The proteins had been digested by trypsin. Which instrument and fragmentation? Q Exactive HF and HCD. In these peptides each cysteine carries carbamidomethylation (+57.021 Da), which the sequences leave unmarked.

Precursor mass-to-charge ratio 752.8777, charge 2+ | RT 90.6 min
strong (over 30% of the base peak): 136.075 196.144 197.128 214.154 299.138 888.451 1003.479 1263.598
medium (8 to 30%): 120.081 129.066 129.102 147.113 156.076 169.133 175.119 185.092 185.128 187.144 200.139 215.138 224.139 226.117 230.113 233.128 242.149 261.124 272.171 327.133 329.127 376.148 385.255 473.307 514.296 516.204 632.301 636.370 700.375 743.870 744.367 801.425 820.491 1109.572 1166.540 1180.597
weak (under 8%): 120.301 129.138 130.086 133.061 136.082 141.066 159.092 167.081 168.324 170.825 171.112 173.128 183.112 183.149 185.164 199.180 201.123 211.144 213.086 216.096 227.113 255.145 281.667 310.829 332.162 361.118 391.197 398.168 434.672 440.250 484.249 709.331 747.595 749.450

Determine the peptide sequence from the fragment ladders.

The precursor at m/z 752.8777, charge 2+, has a neutral mass of 1503.741 Da.

The y series goes from the C-terminus, and its starting value is water plus a proton (19.018):
y1 175.119: +156.101 = R
y2 272.171: +97.052 = P
y3 385.255: +113.084 = L/I
y4 514.296: +129.041 = E
y5 700.375: +186.079 = W
y6 801.425: +101.050 = T
y7 888.451: +87.026 = S
y8 1003.479: +115.028 = D
y9 1166.540: +163.061 = Y
y10 1263.598: +97.058 = P
MH+ - last y ion: 241.15 = tentatively L/I + Q, order unknown

What the steps support is {241.15}PYDSTWELPR; they leave the rest open. Mass does not tell L from I, so L stands for either.

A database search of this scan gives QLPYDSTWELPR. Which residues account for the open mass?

241.15 Da is QL, whose residues add up to 241.143.
Calculated mass 1503.736 Da; observed 1503.741 Da.

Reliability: highly likely
Fragment matches:
* 1263.60 = y10
* 136.08 = Imm-Y
* 214.15 = a2
* 888.45 = y7
* 1003.48 = y8
* 1166.54 = y9
* 233.13 = int PY-CO
* 376.15 = int PYD
* 744.37 = parent-NH3++
* 224.14 = b2-H2O
* 272.17 = y2
* 385.26 = y3
* 175.12 = y1
* 242.15 = b2
* 632.30 = y10++
* 700.38 = y5
* 801.43 = y6
* 261.12 = int PY
* 743.87 = parent-H2O++
* 514.30 = y4
* 159.09 = Imm-W
* 255.15 = y2-NH3
* 211.14 = int LP
* 484.25 = b4-H2O
* 183.15 = int LP-CO